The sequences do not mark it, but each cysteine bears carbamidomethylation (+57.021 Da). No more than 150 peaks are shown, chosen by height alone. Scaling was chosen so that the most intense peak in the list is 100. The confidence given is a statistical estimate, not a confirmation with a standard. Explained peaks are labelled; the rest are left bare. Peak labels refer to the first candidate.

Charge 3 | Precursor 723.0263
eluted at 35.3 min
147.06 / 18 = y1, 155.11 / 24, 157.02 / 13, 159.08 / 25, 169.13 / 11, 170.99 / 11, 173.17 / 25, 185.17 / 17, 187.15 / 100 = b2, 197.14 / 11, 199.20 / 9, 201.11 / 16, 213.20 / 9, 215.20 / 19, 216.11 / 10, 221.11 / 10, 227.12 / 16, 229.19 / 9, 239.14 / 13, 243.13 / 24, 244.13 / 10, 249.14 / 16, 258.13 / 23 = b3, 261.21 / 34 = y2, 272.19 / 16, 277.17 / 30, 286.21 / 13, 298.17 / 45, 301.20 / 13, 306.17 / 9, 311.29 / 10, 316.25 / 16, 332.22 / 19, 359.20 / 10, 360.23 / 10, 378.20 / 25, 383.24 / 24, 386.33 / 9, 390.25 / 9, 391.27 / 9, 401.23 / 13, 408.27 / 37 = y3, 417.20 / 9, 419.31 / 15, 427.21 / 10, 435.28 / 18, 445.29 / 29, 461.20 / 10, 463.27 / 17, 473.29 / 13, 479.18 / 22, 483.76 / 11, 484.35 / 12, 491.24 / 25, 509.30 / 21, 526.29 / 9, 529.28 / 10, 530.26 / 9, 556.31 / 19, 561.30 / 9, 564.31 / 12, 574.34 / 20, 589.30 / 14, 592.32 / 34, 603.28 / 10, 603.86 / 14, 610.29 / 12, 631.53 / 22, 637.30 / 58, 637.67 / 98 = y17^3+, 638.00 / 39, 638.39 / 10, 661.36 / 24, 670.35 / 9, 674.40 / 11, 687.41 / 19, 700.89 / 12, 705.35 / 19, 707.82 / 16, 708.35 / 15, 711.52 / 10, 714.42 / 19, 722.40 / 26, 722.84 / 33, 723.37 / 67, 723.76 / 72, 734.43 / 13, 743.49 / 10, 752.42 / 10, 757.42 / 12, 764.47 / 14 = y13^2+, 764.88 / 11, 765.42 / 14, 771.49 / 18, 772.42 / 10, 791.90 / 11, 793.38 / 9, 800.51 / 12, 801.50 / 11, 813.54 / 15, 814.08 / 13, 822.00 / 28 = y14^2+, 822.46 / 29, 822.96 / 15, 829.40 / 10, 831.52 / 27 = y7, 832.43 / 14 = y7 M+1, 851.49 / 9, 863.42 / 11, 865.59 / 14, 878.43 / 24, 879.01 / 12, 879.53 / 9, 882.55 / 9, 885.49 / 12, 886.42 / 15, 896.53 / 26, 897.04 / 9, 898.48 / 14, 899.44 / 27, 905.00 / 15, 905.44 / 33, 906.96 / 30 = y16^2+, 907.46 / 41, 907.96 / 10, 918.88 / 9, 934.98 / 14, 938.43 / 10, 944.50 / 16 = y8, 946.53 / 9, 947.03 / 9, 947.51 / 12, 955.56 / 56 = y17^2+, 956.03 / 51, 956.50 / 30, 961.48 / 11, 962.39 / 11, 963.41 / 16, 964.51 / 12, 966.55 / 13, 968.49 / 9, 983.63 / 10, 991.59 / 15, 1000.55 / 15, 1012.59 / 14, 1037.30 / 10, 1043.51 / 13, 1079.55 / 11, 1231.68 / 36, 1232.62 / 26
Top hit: GEAPGIDLAFDHIGQTHFNK
Estimated probability: 99%
Mods: none; Elemental formula: C97H143N27O30; Error: +3.5 ppm; Backbone bonds with an ion: 10 of 19; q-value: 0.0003; Residues whose order the peaks leave open: G1-E2, G5-I6, L8-H12, G14-H17

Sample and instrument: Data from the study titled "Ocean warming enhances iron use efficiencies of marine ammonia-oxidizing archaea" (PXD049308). Sample species: Nitrosopumilus maritimus SCM1. Experimental condition: strain: SCM1; material: whole cells; medium: trace metal clean medium with 1 mM ammonia. Proteins were subjected to digestion with trypsin. Mass spectrometer used: Orbitrap Fusion. Fragments were measured at unit resolution, so match them within 0.5 m/z.